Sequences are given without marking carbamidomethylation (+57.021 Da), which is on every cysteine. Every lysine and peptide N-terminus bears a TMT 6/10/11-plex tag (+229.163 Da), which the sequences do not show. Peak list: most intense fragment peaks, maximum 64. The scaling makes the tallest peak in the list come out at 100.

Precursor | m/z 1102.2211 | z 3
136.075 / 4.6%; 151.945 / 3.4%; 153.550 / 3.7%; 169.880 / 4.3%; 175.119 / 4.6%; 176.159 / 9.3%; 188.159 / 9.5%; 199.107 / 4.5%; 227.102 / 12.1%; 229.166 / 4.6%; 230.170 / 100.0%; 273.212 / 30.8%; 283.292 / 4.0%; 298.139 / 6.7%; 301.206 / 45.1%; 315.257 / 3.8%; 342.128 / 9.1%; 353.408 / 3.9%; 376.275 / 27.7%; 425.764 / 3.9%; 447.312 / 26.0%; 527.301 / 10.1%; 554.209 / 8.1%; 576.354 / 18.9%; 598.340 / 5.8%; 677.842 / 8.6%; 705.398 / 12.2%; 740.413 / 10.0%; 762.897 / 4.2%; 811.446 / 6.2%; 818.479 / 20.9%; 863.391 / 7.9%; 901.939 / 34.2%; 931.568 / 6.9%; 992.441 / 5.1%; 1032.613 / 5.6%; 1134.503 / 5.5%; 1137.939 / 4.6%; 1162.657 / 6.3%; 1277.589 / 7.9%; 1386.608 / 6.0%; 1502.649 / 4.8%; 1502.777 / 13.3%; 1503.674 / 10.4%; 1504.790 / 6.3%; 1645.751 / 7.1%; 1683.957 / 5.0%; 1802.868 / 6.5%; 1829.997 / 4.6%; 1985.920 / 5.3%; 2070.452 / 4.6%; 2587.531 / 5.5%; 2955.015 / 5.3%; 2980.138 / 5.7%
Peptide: APEAAAAEREEVAYDPEDETILEEAK
How sure: 99%
Mods: only the fixed ones
Chemical formula: C137[13C]8H228N32[15N]2O53
Calculated monoisotopic mass: 3303.6400 Da
Precursor mass error: +0.4 ppm
Cleavages seen: 15 of 25
Source protein: Death-inducer obliterator 1 (DIDO1, Q9BTC0)
Residues: 1413-1438
Observed mass: 3303.641 Da
Explained peaks: 136.075 [Imm-Y], 199.107 [internal-PE-CO], 227.102 [internal-PE], 230.170 [intact tag], 273.212 [a1], 298.139 [internal-PEA], 301.206 [b1], 342.128 [internal-DPE], 376.275 [y1], 447.312 [y2], 527.301 [b3], 576.354 [y3], 598.340 [b4], 677.842 [b11²⁺], 705.398 [y4], 740.413 [b6], 762.897 [b13²⁺], 811.446 [b7], 818.479 [y5], 901.939 [b15²⁺], 931.568 [y6], 1032.613 [y7], 1502.777 [y11], 1802.868 [b15]

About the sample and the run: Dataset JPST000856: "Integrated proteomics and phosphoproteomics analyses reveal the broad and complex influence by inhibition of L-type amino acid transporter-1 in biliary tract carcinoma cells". Organism(s): Homo sapiens. The sample: strain: KKU-213; material: biliary tract cancer cells; extract: whole proteome. Digested with trypsin. Source instrument: Q Exactive.